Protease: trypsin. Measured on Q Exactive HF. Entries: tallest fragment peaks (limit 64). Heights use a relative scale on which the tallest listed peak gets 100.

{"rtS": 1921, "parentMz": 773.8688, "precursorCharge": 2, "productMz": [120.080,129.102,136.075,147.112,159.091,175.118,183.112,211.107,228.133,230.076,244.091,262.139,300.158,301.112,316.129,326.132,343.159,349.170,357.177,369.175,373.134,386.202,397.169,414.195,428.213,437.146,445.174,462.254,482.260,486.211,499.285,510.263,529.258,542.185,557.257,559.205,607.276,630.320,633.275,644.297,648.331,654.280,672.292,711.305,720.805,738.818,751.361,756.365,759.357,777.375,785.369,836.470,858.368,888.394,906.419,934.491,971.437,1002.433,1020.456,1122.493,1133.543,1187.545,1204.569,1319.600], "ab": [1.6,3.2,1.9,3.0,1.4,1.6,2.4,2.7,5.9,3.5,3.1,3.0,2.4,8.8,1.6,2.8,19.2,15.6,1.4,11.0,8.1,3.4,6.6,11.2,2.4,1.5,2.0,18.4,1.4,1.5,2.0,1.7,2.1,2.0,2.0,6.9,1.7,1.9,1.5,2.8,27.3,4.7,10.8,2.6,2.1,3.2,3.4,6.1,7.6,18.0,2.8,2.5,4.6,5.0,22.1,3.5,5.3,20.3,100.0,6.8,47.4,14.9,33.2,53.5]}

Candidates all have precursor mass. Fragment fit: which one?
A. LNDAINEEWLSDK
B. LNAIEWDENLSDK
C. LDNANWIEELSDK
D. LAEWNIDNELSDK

A (LNDAINEEWLSDK).

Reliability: very high, 99%
Fragment annotation:
m/z 147.112: y1
m/z 262.139: y2
m/z 349.170: y3
m/z 462.254: y4
m/z 648.331: y5
m/z 777.375: y6
m/z 906.419: y7
m/z 1020.456: y8
m/z 1133.543: y9
m/z 1204.569: y10
m/z 1319.600: y11
m/z 228.133: b2
m/z 343.159: b3
m/z 414.195: b4
m/z 129.102: y1-H2O
m/z 630.320: y5-H2O
m/z 759.357: y6-H2O
m/z 1187.545: y10-NH3
m/z 211.107: b2-NH3
m/z 326.132: b3-NH3
m/z 397.169: b4-NH3
m/z 386.202: a4
m/z 230.076: int. ND
m/z 244.091: int. NE
m/z 301.112: int. NDA
m/z 316.129: int. EW
m/z 357.177: int. INE
m/z 373.134: int. NEE
m/z 428.213: int. AINE
m/z 159.091: imm(W)